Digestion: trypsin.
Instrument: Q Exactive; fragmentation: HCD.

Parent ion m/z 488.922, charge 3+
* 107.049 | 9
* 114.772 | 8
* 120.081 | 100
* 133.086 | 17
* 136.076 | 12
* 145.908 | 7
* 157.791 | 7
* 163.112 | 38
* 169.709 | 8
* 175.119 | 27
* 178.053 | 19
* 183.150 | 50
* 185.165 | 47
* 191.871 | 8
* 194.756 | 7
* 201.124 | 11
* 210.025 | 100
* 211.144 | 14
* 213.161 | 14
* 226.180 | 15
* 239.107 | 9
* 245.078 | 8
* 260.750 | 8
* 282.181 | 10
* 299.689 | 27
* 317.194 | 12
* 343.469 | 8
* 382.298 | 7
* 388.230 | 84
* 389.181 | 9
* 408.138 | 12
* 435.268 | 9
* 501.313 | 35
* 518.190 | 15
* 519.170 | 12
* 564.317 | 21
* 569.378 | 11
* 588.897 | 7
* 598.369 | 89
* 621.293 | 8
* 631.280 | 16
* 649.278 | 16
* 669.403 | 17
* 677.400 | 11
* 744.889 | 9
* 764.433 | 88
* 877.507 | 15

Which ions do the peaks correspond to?
y1 175.119, y3 317.194, y4 388.230, y5 501.313, y6 598.369, y6++ 299.689, y7 669.403, b5 649.278, b4-H2O 518.190, b4-NH3 519.170, b5-H2O 631.280, a5 621.293, PI-CO internal 183.150, PI internal 211.144, ED internal 245.078, API internal 282.181, YED internal 408.138, Imm-F 120.081, Imm-Y 136.076

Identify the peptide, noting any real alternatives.
QYEDLFAPIAAAR
Certainty: near certain

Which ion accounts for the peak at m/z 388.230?
m/z 388.230 is due to y4, that is, the last 4 residues (AAAR), charge 1+.

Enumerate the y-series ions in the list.
y1, y3, y4, y5, y6 and y7.

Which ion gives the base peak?
The ion Imm-F accounts for m/z 120.081: the immonium ion of phenylalanine.